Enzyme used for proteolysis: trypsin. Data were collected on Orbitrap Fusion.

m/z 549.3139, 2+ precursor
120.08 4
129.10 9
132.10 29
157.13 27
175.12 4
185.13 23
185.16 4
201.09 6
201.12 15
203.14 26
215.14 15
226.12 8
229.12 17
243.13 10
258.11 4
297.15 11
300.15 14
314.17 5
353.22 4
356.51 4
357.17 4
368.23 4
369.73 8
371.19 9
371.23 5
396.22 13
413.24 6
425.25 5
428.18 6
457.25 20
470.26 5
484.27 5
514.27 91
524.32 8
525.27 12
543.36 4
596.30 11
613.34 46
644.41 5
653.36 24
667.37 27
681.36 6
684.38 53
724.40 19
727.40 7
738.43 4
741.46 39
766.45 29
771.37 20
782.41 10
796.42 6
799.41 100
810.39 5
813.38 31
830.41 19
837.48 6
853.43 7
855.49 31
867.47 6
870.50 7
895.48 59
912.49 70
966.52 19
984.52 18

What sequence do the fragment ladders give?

Charge 2+ and m/z 549.3139 put the neutral mass of the precursor at 1096.613 Da.

Beginning at water plus a proton (19.018), read the y ions from the C-terminus:
y1 132.10: +113.08 = L/I
y2 203.14: +71.04 = A
y? 727.40: +524.26 = a stretch of undetermined residues
y? 855.49: +128.09 = K
y? 984.52: +129.03 = E
Delta mass, final y ion to intact peptide (MH+): 113.10 = L/I

b ladder (N-terminus first), start = proton (1.007):
b2 243.13: +242.12 = perhaps E + L/I, or K + N (order unknown)
b3 371.23: +128.10 = K
b? 667.37: +296.14 = a stretch of undetermined residues
b? 766.45: +99.08 = V
b? 895.48: +129.03 = E
b? 966.52: +71.04 = A
MH+ less water exceeds the last b ion by 113.09, corresponding to L/I

Putting the steps together: LEK{296.14}VEAL. This is not a full sequence. Each L may be isoleucine.

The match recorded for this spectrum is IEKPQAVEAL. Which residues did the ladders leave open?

- PQA: calculated 296.148, observed 296.14
Total: 1096.613 Da calculated, 1096.613 Da from the precursor.

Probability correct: 99%
Annotation: 895.48 b8, 855.49 y8, 766.45 b7, 132.10 y1, 667.37 b6, 203.14 y2, 185.13 y2-H2O, 966.52 b9, 984.52 y9, 215.14 a2, 300.15 internal-AVE, 396.22 internal-PQAV, 525.27 internal-PQAVE, 596.30 internal-PQAVEA, 297.15 internal-PQA, 243.13 b2, 371.19 internal-AVEA, 727.40 y7, 413.24 y4-H2O, 837.48 y8-H2O, 371.23 b3, 314.17 y3-H2O, 425.25 internal-KPQA, 484.27 y5-H2O, 353.22 b3-H2O